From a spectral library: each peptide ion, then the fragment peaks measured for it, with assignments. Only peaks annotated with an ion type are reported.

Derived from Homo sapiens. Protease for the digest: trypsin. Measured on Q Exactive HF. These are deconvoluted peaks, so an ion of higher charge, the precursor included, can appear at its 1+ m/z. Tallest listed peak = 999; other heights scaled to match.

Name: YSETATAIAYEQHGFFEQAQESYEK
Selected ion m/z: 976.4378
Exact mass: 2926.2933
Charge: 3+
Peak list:
#1 145.097: 91 (internal TA-CO)
#2 147.113: 204 (y(1))
#3 155.081: 105 (internal TA-H2O)
#4 173.092: 234 (internal TA)
#5 189.087: 76 (internal SE-CO)
#6 199.070: 111 (internal SE-H2O)
#7 207.113: 112 (internal AY-CO)
#8 217.081: 139 (internal SE)
#9 223.108: 484 (a(2))
#10 233.092: 390 (b(2)-H2O)
#11 235.107: 99 (internal AY)
#12 240.097: 109 (internal EQ-H2O)
#13 251.103: 334 (b(2))
#14 258.108: 144 (internal EQ)
#15 258.144: 214 (y(2)-H2O)
#16 276.155: 155 (y(2))
#17 293.112: 120 (internal YE)
#18 300.119: 241 (internal SET-H2O)
#19 318.130: 106 (internal SET)
#20 357.211: 109 (internal ATAI)
#21 362.134: 355 (b(3)-H2O)
#22 380.146: 99 (b(3))
#23 405.176: 72 (internal FEQ)
#24 439.217: 200 (y(3))
#25 481.193: 78 (b(4))
#26 526.253: 459 (y(4))
#27 655.292: 190 (y(5))
#28 783.354: 106 (y(6))
#29 800.356: 171 (y(13) 2+)
#30 854.388: 391 (y(7))
#31 965.418: 81 (y(8)-NH3)
#32 982.448: 143 (y(8))
#33 1111.488: 252 (y(9))
#34 1258.560: 180 (y(10))
#35 1405.646: 213 (y(11))
#36 1462.647: 999 (y(12))
#37 1599.726: 535 (y(13))
#38 1710.726: 73 (y(14)-NH3)
#39 1856.818: 78 (y(15))
#40 2090.906: 191 (y(17))
Estimated confidence: secure